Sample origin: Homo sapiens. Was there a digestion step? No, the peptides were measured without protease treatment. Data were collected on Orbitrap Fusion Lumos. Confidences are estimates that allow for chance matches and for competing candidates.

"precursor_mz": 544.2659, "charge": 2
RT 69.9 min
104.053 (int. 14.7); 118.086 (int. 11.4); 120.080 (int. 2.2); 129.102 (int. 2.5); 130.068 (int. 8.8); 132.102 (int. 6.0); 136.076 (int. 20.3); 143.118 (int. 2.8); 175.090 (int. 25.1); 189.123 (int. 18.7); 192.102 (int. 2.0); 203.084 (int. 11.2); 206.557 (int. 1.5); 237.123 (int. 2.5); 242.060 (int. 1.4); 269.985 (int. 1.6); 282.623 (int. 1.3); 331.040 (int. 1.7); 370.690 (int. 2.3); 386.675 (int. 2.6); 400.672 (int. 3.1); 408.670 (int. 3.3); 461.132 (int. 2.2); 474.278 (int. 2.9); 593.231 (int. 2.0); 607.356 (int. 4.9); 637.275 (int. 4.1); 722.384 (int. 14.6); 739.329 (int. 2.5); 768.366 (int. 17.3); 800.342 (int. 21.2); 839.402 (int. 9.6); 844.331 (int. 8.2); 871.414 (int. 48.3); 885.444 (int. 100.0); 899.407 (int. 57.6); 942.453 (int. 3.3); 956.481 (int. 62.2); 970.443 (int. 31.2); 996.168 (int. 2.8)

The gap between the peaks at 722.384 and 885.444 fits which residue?
Gap: 163.060 | Match: tyrosine (Y) | Residue mass: 163.063

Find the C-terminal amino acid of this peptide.
Valine, V.

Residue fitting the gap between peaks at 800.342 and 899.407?
Gap of 99.065 observed, consistent with residue mass 99.068 for valine (V).

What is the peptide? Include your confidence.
{"MAYDRYVAV": "99%"}

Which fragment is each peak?
118.086 = y(1) | 189.123 = y(2) | 607.356 = y(5) | 722.384 = y(6) | 885.444 = y(7) | 956.481 = y(8) | 203.084 = b(2) | 637.275 = b(5) | 800.342 = b(6) | 400.672 = b(6)^2 | 899.407 = b(7) | 970.443 = b(8) | 175.090 = a(2) | 871.414 = a(7) | 942.453 = a(8) | 104.053 = imm M | 136.076 = imm Y